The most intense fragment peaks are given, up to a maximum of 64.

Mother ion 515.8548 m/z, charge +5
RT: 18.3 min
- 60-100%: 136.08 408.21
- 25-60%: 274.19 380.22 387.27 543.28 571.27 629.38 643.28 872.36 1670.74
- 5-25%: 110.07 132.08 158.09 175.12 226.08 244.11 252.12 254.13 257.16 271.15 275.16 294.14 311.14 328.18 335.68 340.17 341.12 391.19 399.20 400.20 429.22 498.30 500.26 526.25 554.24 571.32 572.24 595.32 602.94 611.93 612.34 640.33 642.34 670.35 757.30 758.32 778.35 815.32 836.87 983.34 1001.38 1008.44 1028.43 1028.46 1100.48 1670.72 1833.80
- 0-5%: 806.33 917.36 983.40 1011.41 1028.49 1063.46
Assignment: RNHYVEGGDAGNREDYINQLVR (confidence 0.99)
Elemental formula: C108H167N37O37 | Precursor error: +2.0 ppm | Explained intensity: 64% | Bonds covered: 13 of 21 | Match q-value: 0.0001 | Precursor neutral mass: 2574.238 Da
Ion assignments: imm(H) (110.07); imm(Y) (136.08); y1-NH3 (158.09); y1 (175.12); b2-NH3 (254.13); y2-NH3 (257.16); b2 (271.15); y2 (274.19); b5 2+ (335.68); a3 (380.22); y3 (387.27); b3-NH3 (391.19); b6 2+ (400.20); b3 (408.21); y4-NH3 (498.30); a4 (543.28); b4-NH3 (554.24); b4 (571.27); b16 3+ (611.93); y5-NH3 (612.34); y5 (629.38); b5 (670.35); b14 2+ (778.35); b9-NH3 (1011.41); b9 (1028.46); b15 (1670.72); b16 (1833.80)

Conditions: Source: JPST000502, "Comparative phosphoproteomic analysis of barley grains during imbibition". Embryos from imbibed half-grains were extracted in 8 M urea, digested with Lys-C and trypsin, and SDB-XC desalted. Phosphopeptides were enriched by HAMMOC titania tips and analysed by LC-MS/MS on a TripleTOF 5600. Digestion enzyme: trypsin. MS used: TripleTOF 5600.